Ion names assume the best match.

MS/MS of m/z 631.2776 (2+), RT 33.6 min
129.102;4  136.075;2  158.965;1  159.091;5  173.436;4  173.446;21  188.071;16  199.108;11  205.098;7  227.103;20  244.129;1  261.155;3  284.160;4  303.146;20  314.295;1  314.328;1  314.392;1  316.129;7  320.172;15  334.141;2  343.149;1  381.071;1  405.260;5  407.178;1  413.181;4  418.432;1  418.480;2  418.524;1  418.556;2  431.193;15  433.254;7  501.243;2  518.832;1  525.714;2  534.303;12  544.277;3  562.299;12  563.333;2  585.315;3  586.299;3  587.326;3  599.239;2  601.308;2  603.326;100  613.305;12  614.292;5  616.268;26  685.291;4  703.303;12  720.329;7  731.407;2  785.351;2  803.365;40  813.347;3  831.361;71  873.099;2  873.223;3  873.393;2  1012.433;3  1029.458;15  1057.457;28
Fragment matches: 205.098 -> y1+; 334.141 -> y2+; 431.193 -> y3+; 501.243 -> b5+; 616.268 -> b6+; 703.303 -> b7+; 831.361 -> b8+; 1057.457 -> b10+; 316.129 -> y2-H2O+; 413.181 -> y3-H2O+; 599.239 -> b6-NH3+; 685.291 -> b7-H2O+; 343.149 -> b7-H2O++; 813.347 -> b8-H2O+; 407.178 -> b8-H2O++; 803.365 -> a8+; 1029.458 -> a10+; 159.091 -> W immonium
Candidates:
#1 REGGTDSQPEW, probability 99%
PTMs: none | Bonds covered: 6 of 10 | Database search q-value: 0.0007 | Source protein: Transmembrane prolyl 4-hydroxylase (P4HTM, Q9NXG6) | Residues: 479-489 | Organism: Homo sapiens

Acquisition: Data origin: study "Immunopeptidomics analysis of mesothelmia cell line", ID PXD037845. Sample from Homo sapiens. No protease digestion was performed before the peptides were measured. Instrument used: Orbitrap Fusion.